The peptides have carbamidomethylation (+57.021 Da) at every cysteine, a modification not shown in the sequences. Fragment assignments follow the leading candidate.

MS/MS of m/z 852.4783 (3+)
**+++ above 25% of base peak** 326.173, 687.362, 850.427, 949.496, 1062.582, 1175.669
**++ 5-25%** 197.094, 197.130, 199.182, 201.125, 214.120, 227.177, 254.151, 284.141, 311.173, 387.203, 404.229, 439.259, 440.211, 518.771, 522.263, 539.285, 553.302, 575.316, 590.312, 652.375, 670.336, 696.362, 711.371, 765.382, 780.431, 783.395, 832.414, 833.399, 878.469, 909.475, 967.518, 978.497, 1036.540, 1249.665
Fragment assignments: 197.094 (b2-17), 197.130 (int(PV)), 199.182 (int(LL-28)), 201.125 (int(SL)), 214.120 (b2), 227.177 (int(LL)), 284.141 (int(PW)), 311.173 (b3), 326.173 (int(PVE)), 387.203 (y3-17), 404.229 (y3), 439.259 (int(PVEI)), 522.263 (b5-17), 539.285 (b5), 590.312 (y4), 652.375 (b6), 670.336 (y5-17), 687.362 (y5), 780.431 (b8), 832.414 (y6-18), 833.399 (y6-17), 850.427 (y6), 909.475 (b9), 949.496 (y7), 978.497 (b10-18), 1062.582 (y8), 1175.669 (y9)
Best candidate: VNPVEIGAESLASLLIVYPWTQR (very high, 99%)
Modified residues: none; Formula: C118H187N29O34; Error: +13.1 ppm; Explained intensity: 85%; Cleavages seen: 13 of 22; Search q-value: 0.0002; Residues whose order the peaks leave open: V1-N2, V4-E5, G7-A8, S10-L14, T21-R23

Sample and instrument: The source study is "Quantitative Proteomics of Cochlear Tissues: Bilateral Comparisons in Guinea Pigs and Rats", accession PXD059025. Species in the dataset: Rattus norvegicus and Cavia porcellus. Recorded for this sample: run type: fraction series; material: cochlea (whole tissue); health: healthy; extract: SDS-PAGE in-gel trypsin digest; fraction: gel slice 2. Protein cleavage by trypsin. Instrument: Q Exactive, HCD.